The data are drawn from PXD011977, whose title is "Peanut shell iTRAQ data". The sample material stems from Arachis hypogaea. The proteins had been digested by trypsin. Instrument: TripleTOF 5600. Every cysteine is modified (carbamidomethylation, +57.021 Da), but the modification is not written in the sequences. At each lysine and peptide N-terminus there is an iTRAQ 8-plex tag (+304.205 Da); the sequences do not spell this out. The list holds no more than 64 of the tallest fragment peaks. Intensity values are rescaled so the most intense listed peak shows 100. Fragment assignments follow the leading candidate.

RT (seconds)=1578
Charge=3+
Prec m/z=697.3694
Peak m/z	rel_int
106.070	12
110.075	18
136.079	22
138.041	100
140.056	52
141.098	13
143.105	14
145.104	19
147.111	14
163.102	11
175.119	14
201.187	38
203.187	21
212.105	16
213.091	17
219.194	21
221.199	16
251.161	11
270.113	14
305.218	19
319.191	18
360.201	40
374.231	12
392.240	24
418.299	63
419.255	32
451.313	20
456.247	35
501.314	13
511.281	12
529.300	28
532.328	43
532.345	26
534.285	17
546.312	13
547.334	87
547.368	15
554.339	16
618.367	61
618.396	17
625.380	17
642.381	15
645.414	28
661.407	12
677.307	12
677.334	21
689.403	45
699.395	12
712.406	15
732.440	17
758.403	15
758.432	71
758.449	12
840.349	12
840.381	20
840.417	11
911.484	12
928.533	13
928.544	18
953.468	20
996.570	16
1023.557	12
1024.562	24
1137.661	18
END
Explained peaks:
y1	175.119
y4	360.201
y7	677.334
y8	840.381
y9	953.468
b1	392.240
b2	529.300
b3	642.381
b6	911.484
b6++	456.247
b7	1024.562
b8	1137.661
a2	501.314
a7	996.570
Suggested sequence: SHLGPDIILYTTDGGAR
ID confidence: 0.99
Mods: only the fixed ones; Monoisotopic mass: 2089.1111 Da; Precursor error: -11.8 ppm; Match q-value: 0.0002; Measured neutral mass: 2089.086 Da; Order taken from the database: G4-D6, T11-D13, G14-A16